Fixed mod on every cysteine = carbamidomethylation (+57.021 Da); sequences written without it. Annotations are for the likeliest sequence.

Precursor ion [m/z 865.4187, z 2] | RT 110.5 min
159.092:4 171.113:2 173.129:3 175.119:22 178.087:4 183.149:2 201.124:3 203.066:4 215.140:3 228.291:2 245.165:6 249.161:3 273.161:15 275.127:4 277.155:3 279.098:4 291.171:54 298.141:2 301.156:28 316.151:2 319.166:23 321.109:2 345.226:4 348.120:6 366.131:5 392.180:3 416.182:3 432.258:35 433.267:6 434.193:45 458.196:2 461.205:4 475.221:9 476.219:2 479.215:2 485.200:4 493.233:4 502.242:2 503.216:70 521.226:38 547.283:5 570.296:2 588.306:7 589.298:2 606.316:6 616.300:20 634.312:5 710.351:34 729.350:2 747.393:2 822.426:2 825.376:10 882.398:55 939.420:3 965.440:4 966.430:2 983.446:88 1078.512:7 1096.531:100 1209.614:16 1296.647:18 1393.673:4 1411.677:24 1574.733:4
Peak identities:
| m/z | ion |
|---|---|
| 171.113 | internal AV |
| 173.129 | internal SI-CO |
| 175.119 | y1+ |
| 201.124 | internal SI |
| 203.066 | internal DS |
| 215.140 | internal LT |
| 279.098 | internal DY |
| 345.226 | y3+ |
| 348.120 | internal YDS-H2O |
| 366.131 | internal YDS |
| 432.258 | y4+ |
| 547.283 | y5+ |
| 710.351 | y6+ |
| 825.376 | y7+ |
| 882.398 | y8+ |
| 965.440 | y9-H2O+ |
| 983.446 | y9+ |
| 1078.512 | y10-H2O+ |
| 1096.531 | y10+ |
| 1209.614 | y11+ |
| 1296.647 | y12+ |
| 1393.673 | y13-NH3+ |
ID: (+43.01)-LYNSILTGDYDSAVR
Match probability: 80%
Alternatives: -
Observed mass: 1728.823 Da

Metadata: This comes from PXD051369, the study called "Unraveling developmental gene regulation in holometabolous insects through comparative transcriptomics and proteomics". Origin (species): Bombyx mori. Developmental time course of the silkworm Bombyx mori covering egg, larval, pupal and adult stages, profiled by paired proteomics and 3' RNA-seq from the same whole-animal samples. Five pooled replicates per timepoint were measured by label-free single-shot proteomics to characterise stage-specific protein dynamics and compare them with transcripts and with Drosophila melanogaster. Sample conditions: material: whole animal; time: pupa, day 3 post-pupation; stage: pupa. Digested with trypsin. How were the spectra acquired? On Orbitrap Exploris 480, using HCD.